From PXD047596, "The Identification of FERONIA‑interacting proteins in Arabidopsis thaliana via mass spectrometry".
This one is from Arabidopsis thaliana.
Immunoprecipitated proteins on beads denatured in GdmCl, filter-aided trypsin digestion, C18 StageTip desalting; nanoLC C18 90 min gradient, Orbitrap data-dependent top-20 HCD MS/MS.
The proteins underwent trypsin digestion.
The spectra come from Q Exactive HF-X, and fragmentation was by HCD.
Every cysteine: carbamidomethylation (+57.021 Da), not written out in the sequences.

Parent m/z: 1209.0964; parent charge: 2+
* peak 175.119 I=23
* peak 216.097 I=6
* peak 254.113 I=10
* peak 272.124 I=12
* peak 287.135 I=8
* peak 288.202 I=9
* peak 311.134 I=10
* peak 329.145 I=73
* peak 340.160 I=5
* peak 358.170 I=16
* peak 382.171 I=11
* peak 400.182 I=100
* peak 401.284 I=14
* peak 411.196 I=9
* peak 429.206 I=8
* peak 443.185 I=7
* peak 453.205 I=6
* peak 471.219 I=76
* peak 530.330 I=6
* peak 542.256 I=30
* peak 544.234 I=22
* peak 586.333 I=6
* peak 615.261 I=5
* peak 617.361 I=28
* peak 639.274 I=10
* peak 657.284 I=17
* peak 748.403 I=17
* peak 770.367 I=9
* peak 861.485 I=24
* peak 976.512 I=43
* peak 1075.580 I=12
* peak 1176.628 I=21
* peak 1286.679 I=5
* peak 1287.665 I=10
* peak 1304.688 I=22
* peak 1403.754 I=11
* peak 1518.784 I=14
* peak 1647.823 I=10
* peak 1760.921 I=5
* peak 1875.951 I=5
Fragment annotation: 175.119 = y1 +R, 288.202 = y2 +L, 401.284 = y3 +L, 530.330 = y4 +E, 617.361 = y5 +S, 748.403 = y6 +M, 861.485 = y7 +L, 976.512 = y8 +D, 1075.580 = y9 +V, 1176.628 = y10 +T, 1304.688 = y11 +Q, 1403.754 = y12 +V, 1518.784 = y13 +D, 1647.823 = y14 +E, 1760.921 = y15 +L, 1875.951 = y16 +D, 272.124 = b3 +[Acetyl]-ATG, 329.145 = b4 +G, 400.182 = b5 +A, 471.219 = b6 +A, 542.256 = b7 +A, 657.284 = b8 +D, 770.367 = b9 +L, 1286.679 = y11-18, 1287.665 = y11-17, 254.113 = b3-18, 311.134 = b4-18, 382.171 = b5-18, 453.205 = b6-18, 639.274 = b8-18, 216.097 = TGG internal, 287.135 = TGGA internal
Peptide candidates:
#1 [Acetyl]-ATGGAAADLEDVQTVDLMSELLR (99%)
Elemental formula: C101H169N27O39S; Error: -0.4 ppm; Intensity explained: 89%; Cleavages seen: 20 of 22; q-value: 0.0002; Measured neutral mass: 2416.178 Da; Order not fixed by the main ion series: A1-G3